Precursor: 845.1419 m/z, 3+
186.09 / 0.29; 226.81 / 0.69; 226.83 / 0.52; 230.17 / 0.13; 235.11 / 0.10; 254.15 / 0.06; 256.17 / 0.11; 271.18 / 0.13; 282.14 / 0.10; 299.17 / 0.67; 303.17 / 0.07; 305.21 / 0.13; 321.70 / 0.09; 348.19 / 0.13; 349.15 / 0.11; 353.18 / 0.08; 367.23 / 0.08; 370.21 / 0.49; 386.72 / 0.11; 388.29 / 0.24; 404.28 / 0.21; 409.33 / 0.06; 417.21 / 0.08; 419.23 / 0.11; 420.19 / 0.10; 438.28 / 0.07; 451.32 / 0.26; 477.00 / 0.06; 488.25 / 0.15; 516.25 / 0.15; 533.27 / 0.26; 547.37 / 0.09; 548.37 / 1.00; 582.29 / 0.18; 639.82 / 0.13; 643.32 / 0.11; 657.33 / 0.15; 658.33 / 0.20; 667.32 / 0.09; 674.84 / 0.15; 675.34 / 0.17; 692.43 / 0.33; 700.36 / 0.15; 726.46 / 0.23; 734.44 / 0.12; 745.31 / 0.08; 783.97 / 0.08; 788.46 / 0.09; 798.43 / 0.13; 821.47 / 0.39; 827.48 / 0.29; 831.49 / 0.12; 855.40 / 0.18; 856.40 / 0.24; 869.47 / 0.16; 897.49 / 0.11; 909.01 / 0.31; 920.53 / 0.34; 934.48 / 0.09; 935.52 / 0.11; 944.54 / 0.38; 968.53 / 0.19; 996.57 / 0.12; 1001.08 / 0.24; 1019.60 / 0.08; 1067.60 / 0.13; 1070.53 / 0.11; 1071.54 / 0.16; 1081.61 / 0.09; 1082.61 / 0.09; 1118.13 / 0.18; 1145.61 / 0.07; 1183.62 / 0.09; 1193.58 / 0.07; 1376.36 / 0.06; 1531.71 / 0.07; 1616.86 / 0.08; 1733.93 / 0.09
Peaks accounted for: 451.32 y1+ +K(+304.21), 548.37 y2+ +P, 692.43 y4+ +GS, 821.47 y5+ +E, 920.53 y6+ +V, 1019.60 y7+ +V, 726.46 y8++ +K(+304.21), 783.97 y9++ +D, 827.48 y10++ +S, 909.01 y11++ +Y, 944.54 y12++ +A, 1001.08 y13++ +L, 1082.61 y14++ +Y, 1118.13 y15++ +A, 186.09 b2+ +NA, 299.17 b3+ +L, 370.21 b4+ +A, 533.27 b5+ +Y, 282.14 b3-NH3+, 353.18 b4-NH3+, 516.25 b5-NH3+, 700.36 b7-NH3+, 271.18 a3+, 235.11 internal-AY, 256.17 internal-ALA, 348.19 internal-LAY, 419.23 internal-ALAY, 734.44 internal-SDK(+304.21)V, 798.43 internal-YSDK(+304.21), 305.21 cleaved tag
Assignment: NALAYLAYSDK(+304.21)VVEGSPK(+304.21) (prob. 99%)
Chemical formula: C103[13C]14H187N23[15N]4O34
Error: -1.8 ppm
Intensity explained: 53%
Backbone bonds with an ion: 15 of 17
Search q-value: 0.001
Order taken from the database: N1-A2, G15-S16

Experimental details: enzyme=trypsin. Mass spectrometer used: Orbitrap Fusion Lumos.